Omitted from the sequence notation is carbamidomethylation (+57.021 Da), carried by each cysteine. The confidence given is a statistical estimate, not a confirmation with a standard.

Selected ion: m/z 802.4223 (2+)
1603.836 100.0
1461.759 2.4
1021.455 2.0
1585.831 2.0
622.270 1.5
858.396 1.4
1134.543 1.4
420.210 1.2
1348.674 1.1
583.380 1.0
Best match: AALK[+86.0368]LYHVSDSEGK
Estimated confidence: tentative
Also possible: nothing close
Explained peaks: 420.21 [y4], 583.38 [b5], 622.27 [y6], 858.40 [y8], 1021.46 [y9], 1134.54 [y10], 1348.67 [y11], 1461.76 [y12], 1603.84 [prec]

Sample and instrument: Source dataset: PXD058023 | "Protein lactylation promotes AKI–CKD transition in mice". Organism: Mus musculus. Conditions of this sample: material: kidney. Digestion was done with trypsin. Note that the instrument was timsTOF Pro. Fragments with a clear isotope pattern were recalculated as singly charged ions.